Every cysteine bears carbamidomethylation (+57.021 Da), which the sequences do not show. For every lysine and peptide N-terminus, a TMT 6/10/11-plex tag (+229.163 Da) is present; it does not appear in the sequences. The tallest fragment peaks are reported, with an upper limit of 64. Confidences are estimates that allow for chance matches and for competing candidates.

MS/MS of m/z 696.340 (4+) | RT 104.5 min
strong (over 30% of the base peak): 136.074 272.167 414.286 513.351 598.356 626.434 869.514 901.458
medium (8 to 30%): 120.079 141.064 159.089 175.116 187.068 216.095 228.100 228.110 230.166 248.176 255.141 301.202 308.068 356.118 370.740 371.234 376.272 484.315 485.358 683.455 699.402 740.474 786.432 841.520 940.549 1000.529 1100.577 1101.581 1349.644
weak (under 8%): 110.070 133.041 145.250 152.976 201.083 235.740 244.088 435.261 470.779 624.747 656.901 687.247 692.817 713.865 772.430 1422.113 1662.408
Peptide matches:
  ALVIGGEACM[Oxidation]WGEYVDSTNLVPR [confident]
PTMs: oxidation on M10; Molecular formula: C119[13C]4H193N30[15N]O38S2; Matched intensity: 82%; Cleavages seen: 19 of 22
Explained peaks: 175.116 y1 | 272.167 y2 | 371.234 y3 | 484.315 y4 | 598.356 y5 | 699.402 y6 | 786.432 y7 | 901.458 y8 | 1000.529 y9 | 1349.644 y12 | 301.202 b1 | 414.286 b2 | 513.351 b3 | 626.434 b4 | 683.455 b5 | 740.474 b6 | 869.514 b7 | 940.549 b8 | 1100.577 b9 | 255.141 y2-NH3 | 485.358 a3 | 841.520 a7 | 187.068 internal-GE | 201.083 internal-EA | 216.095 internal-TN | 244.088 internal-GGE | 308.068 internal-CM[Oxidation] | 133.041 C(cam) immonium | 136.074 Y immonium | 159.089 W immonium | 230.166 intact tag | 1101.581 b9 isotope

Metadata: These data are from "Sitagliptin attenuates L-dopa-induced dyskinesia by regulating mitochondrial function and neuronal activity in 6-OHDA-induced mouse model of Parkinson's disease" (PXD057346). The biological source of the sample is Mus musculus. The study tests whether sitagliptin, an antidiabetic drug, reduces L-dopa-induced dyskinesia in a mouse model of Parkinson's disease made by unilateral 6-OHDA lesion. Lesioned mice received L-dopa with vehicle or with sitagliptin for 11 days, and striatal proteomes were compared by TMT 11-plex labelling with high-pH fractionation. The sample: run type: fraction series; material: striatum; mixed conditions: vehicle + L-dopa and sitagliptin + L-dopa; fraction: fraction 03. Digestion of the proteins employed trypsin. Instrument: Orbitrap Exploris 240, HCD.